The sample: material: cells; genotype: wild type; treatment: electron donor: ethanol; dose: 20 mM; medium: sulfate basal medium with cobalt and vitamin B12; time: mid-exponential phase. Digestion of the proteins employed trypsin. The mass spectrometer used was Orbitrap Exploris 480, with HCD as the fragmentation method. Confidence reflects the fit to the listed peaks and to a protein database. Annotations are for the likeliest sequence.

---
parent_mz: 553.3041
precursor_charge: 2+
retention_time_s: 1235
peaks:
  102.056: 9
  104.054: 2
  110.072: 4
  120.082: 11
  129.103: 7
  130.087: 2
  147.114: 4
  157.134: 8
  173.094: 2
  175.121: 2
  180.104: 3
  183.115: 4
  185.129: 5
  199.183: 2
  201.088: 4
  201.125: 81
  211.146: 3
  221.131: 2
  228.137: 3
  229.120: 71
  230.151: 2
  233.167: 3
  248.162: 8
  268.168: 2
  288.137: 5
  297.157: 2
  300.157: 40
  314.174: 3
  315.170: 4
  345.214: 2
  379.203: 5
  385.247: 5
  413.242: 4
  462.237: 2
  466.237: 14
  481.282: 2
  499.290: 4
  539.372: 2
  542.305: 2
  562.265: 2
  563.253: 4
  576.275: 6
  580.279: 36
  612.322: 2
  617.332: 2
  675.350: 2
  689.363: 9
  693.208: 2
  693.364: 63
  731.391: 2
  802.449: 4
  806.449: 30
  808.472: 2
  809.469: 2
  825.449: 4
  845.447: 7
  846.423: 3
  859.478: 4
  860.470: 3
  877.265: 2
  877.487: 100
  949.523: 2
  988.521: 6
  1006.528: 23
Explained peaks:
102.056 imm. E
104.054 imm. M
129.103 y1-H2O
130.087 y1-NH3
147.114 y1
157.134 internal-AI-CO
173.094 internal-EA-CO
185.129 internal-AI
201.088 internal-EA
201.125 a2
228.137 internal-IN
229.120 b2
230.151 y2-H2O
248.162 y2
297.157 internal-INS-H2O
300.157 b3
314.174 internal-EAI
315.170 internal-INS
379.203 y3
385.247 a4
413.242 b4
466.237 y4
562.265 y5-H2O
563.253 y5-NH3
580.279 y5
675.350 y6-H2O
693.364 y6
806.449 y7
859.478 y8-H2O
877.487 y8
988.521 y9-H2O
1006.528 y9
Candidate peptides:
1. VEAIINSMTK (confidence 0.99)
Chemical formula: C47H84N12O16S | Calculated monoisotopic mass: 1104.5849 Da | Error: +7.9 ppm | Intensity explained: 84% | Cleavages seen: 9 of 9 | From protein: Signal recognition particle protein (ffh, A0A4P6HYX9) | Location: 375-384 | Neutral mass: 1104.594 Da
Likely interfering peptide: GTFIINGTER (2+), giving y1 175.121, y4 462.237, y5 576.275, y6 689.363, y7 802.449